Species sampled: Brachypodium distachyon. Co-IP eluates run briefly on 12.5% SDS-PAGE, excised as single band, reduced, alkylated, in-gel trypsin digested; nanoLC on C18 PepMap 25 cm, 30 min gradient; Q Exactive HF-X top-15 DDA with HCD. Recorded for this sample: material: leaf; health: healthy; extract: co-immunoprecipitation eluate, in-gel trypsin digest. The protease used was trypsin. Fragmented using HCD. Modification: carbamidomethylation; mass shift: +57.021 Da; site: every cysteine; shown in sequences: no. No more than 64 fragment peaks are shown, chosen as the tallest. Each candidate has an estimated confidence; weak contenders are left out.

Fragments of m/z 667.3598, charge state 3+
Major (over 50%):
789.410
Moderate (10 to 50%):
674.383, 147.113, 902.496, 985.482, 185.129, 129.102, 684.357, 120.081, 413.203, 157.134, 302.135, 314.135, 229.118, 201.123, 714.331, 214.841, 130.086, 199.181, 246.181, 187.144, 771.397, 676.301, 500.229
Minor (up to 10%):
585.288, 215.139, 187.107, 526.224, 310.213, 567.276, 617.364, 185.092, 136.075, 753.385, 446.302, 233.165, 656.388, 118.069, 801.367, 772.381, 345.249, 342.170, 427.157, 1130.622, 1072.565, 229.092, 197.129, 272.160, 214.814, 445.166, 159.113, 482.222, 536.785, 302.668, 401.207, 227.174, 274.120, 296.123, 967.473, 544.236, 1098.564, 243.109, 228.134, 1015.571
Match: LASPSEVSVDLIDGGNTVVK - 0.99
Mods: none
Molecular formula: C86H146N22O32
Precursor mass error: +5.1 ppm
Share of listed intensity explained: 71%
Taxon: Brachypodium distachyon
Identified fragments: 129.102 [y1-H2O], 130.086 [y1-NH3], 147.113 [y1], 157.134 [a2], 159.113 [internal VS-CO], 185.092 [internal SP], 185.129 [b2], 187.107 [internal VS], 199.181 [internal LI-CO], 201.123 [internal TV], 215.139 [y4-NH3^2+], 227.174 [internal LI], 229.092 [internal GGN], 229.118 [internal EV], 246.181 [y2], 272.160 [b3], 296.123 [internal PSE-H2O], 302.135 [internal SVD], 314.135 [internal PSE], 345.249 [y3], 413.203 [internal PSEV], 446.302 [y4], 567.276 [b6-H2O], 585.288 [b6], 617.364 [y6], 674.383 [y7], 684.357 [b7], 753.385 [b8-H2O], 771.397 [b8], 772.381 [y8-NH3], 789.410 [y8], 902.496 [y9], 967.473 [b10-H2O], 985.482 [b10], 1015.571 [y10], 1098.564 [b11]